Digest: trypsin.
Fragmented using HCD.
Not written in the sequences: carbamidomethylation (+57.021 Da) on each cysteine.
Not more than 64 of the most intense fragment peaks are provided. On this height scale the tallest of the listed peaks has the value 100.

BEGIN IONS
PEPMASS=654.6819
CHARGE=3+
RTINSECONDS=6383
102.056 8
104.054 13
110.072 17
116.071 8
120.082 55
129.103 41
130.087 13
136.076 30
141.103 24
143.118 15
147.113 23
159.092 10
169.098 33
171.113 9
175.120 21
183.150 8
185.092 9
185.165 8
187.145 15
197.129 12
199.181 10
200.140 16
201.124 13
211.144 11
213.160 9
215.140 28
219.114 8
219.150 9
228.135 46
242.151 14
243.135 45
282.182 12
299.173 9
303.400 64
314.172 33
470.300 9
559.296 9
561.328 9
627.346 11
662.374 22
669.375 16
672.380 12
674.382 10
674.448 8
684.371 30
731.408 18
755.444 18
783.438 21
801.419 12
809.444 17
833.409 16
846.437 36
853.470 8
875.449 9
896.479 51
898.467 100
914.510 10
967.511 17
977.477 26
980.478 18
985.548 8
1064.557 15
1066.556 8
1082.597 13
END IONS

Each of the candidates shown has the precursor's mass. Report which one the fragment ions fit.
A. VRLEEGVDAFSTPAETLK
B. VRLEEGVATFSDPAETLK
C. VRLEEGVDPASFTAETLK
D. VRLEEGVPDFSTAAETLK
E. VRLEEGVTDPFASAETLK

Answer: C

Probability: 98%
Ion assignments: 102.056: E immonium, 120.082: F immonium, 129.103: y1-H2O, 130.087: y1-NH3, 147.113: y1, 561.328: y5, 627.346: b5, 662.374: y6, 684.371: b6, 755.444: a7, 783.438: b7, 809.444: y7, 896.479: y8, 898.467: b8, 967.511: y9, 1064.557: y10, 1066.556: b10